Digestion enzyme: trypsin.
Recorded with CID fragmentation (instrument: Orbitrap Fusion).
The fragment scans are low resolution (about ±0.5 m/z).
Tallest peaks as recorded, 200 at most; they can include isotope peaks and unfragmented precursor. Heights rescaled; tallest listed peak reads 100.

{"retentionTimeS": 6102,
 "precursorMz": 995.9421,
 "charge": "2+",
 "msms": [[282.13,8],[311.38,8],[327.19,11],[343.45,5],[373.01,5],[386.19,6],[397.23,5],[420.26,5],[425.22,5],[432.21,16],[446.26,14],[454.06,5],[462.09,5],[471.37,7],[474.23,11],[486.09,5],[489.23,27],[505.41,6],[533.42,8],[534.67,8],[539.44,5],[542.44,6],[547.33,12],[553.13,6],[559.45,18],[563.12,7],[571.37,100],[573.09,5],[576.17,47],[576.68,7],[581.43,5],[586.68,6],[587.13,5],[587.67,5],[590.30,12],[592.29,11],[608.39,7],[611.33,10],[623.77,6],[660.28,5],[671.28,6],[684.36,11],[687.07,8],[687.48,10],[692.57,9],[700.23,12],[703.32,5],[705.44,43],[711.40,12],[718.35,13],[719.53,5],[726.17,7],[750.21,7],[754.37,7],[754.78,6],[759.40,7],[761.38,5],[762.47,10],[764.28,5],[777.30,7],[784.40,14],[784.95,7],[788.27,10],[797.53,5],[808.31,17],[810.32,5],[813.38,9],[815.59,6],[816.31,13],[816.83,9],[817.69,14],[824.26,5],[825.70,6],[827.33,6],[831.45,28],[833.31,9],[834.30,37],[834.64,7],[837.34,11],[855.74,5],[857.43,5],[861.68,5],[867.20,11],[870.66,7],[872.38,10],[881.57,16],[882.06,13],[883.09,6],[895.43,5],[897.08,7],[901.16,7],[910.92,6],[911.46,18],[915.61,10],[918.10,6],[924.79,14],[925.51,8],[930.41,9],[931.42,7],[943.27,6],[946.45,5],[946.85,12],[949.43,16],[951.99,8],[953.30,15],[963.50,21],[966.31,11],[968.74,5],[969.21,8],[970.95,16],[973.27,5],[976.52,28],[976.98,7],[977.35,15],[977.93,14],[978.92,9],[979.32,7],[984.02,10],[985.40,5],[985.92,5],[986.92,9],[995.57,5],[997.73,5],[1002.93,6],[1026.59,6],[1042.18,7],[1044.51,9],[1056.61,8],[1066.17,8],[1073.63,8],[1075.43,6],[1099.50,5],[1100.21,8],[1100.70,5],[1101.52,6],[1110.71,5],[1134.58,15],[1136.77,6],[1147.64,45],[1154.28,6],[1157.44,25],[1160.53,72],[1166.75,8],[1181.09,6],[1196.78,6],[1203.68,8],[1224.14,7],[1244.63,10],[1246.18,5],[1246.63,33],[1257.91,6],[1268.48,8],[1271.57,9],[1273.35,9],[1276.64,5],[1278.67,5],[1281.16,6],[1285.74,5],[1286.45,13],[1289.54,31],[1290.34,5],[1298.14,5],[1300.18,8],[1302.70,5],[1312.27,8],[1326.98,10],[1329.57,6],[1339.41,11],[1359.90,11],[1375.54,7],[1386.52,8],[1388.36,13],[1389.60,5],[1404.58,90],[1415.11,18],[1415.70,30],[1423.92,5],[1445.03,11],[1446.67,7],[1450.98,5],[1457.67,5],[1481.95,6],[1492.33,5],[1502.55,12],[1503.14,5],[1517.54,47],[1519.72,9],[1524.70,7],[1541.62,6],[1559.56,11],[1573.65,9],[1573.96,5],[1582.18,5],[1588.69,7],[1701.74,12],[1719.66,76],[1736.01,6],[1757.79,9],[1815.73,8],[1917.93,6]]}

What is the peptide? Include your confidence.
AALFAIDEYYEESGC[Carbamidomethyl]PR (confidence 99%)

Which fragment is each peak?
1404.58 y(11)
1719.66 b(15)
1160.53 y(9)
576.17 y(5)
1517.54 y(12)
705.44 y(6)
834.30 y(7)
1289.54 y(10)
1415.70 b(12)
831.45 b(8)
976.52 b(9)-H2O
489.23 y(4)
1157.44 b(10)
559.45 a(6)
432.21 y(3)
446.26 a(5)
1286.45 b(11)
816.31 y(7)-H2O
1502.55 b(13)
1701.74 b(15)-H2O
1559.56 b(14)
684.36 b(7)-H2O
474.23 b(5)
1271.57 y(10)-H2O
813.38 b(8)-H2O
986.92 precursor-H2O^2
1268.48 b(11)-H2O
1386.52 y(11)-H2O
1588.69 y(13)
979.32 y(8)-H2O
1541.62 b(14)-H2O
1290.34 y(10) iso1

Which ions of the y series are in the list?
y3, y4, y5, y6, y7, y9, y10, y11, y12 and y13.